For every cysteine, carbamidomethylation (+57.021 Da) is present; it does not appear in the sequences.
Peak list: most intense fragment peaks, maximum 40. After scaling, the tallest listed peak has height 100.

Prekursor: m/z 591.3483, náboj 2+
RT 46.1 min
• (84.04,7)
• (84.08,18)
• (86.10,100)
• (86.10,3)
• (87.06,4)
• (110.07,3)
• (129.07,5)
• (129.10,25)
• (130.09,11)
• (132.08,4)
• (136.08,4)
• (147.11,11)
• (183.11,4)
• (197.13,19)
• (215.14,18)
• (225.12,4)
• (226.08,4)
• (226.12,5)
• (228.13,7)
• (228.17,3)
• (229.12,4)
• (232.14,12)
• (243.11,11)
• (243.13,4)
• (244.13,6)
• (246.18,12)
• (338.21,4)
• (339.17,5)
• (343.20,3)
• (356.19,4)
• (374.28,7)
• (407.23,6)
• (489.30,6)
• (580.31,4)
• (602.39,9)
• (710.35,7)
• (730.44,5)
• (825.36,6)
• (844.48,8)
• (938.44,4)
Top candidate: [Gln->pyro-Glu]-QILNQIDKVK
Confidence: very high
Modified residues: cyclisation to pyroglutamate on the N-terminus; Molecular formula: C53H92N14O16; Calculated mass: 1180.6816 Da; Mass error: +0.4 ppm; Share of listed intensity explained: 76%; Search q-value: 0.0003; Protein: Alpha-2-HS-glycoprotein (Ahsg, P24090); Position in protein: 58-67; Residues whose order the peaks leave open: Q1-I2
Fragment assignments: 86.10 Imm-L/I; 129.10 y1-H2O; 197.13 a2; 84.08 Imm-K-NH3; 246.18 y2; 243.11 internal-NQ; 147.11 y1; 130.09 y1-NH3; 602.39 y5; 844.48 y7; 228.13 internal-LN; 84.04 a1; 374.28 y3; 244.13 internal-DK; 489.30 y4; 730.44 y6; 580.31 b5; 87.06 Imm-N; 229.12 internal-ID; 338.21 b3; 225.12 b2; 356.19 internal-LNQ; 343.20 internal-DKV; 228.17 y2-H2O

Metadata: Biological source: Rattus rattus. Recorded for this sample: material: limb bone; extract: acid-insoluble guanidine hydrochloride extract. Digestion was done with trypsin. Acquisition instrument: Q Exactive HF.